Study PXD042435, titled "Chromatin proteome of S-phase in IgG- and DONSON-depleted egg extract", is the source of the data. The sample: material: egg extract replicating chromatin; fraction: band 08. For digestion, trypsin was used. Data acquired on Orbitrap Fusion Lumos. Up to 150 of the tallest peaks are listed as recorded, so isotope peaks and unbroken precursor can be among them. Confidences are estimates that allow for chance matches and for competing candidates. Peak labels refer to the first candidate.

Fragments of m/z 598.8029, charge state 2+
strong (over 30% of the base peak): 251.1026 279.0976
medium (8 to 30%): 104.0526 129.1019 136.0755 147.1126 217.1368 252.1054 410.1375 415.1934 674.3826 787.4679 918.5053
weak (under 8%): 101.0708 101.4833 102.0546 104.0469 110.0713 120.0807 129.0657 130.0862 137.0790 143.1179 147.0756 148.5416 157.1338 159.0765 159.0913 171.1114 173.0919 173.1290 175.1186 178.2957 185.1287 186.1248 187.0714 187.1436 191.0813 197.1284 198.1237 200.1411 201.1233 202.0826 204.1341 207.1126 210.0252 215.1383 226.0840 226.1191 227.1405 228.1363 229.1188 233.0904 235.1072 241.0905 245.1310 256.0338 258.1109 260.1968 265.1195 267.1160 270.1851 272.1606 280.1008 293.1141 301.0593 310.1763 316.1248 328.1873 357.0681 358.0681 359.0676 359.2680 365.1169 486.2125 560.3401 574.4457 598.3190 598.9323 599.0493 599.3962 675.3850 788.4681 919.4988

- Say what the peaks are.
  imm. M 104.0526 | y1-H2O 129.1019 | y1-NH3 130.0862 | imm. Y 136.0755 | imm. Y iso1 137.0790 | y1 147.1126 | IN-CO internal 200.1411 | NS internal 202.0826 | MI-CO internal 217.1368 | IN internal 228.1363 | MI internal 245.1310 | a2 251.1026 | a2 iso1 252.1054 | y2 260.1968 | y5-NH3++ 272.1606 | b2 279.0976 | b2 iso1 280.1008 | NSN internal 316.1248 | y3 359.2680 | b3 410.1375 | NSNV internal 415.1934 | y5 560.3401 | y6 674.3826 | y6 iso1 675.3850 | y7 787.4679 | y7 iso1 788.4681 | y8 918.5053

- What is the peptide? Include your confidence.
  1. DYMINSNVIK | 99%

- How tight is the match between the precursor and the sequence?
  m/z calculated: 598.8026. Resulting error: +0.4 ppm.

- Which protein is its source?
  Upk1b-prov protein (upk1a.S, Q6DDY2), residues 112 to 121; the same sequence is also encoded elsewhere (other genes: 2).